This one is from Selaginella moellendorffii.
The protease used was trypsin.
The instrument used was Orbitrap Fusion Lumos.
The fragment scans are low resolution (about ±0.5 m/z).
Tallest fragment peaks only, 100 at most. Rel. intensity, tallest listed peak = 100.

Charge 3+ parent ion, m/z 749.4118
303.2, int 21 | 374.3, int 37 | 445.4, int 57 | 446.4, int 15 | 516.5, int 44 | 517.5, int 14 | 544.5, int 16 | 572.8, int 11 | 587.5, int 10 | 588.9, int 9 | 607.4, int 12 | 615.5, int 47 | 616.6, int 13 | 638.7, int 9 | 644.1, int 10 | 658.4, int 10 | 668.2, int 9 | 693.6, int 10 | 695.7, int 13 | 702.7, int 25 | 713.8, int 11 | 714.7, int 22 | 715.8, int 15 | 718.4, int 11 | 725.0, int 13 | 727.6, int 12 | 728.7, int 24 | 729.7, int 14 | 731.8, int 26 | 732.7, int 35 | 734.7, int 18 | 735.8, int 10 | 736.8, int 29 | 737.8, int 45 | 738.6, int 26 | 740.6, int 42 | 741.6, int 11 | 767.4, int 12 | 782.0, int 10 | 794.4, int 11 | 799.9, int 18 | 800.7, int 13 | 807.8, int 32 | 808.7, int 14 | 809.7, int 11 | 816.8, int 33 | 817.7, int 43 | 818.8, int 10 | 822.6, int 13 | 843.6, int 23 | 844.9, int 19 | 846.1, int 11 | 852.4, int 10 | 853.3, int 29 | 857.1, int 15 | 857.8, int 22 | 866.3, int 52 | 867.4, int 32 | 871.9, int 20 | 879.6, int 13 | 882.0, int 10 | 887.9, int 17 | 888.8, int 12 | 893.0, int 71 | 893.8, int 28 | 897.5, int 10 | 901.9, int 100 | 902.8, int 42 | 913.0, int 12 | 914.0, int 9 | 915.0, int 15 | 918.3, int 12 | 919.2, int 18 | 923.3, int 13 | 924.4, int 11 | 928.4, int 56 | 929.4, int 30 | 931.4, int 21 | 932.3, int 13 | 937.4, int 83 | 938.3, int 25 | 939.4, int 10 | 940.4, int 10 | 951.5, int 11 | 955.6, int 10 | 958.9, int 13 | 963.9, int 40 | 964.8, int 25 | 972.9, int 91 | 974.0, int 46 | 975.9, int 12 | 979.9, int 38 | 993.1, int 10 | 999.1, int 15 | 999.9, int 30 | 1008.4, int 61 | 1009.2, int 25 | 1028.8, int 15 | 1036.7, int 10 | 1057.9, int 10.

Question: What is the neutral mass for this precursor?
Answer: 2245.214 Da, calculated as (m/z − 1.00728) × 3.

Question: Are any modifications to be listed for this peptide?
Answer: No modification to report.

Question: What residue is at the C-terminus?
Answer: Arginine (R)

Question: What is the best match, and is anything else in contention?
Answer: QLDHVPATISVLEEVVAAAAGR (confidence 99%)

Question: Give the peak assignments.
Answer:
303.2 → y3
374.3 → y4
445.4 → y5
446.4 → y5 isotope
516.5 → y6
517.5 → y6 isotope
615.5 → y7
616.6 → y7 isotope
702.7 → b13²⁺
714.7 → y8
816.8 → b15²⁺
843.6 → y9
866.3 → b16²⁺
901.9 → b17²⁺
937.4 → b18²⁺
955.6 → y10-NH3
972.9 → b19²⁺
1008.4 → b20²⁺
1036.7 → b21²⁺

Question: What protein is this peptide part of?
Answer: (S)-2-hydroxy-acid oxidase (SELMODRAFT_119126, D8SKG2), residues 250 to 271.

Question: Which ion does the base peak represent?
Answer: The annotation at m/z 901.9 is b17²⁺, which stands for the first 17 residues (QLDHVPATISVLEEVVA), charge 2+.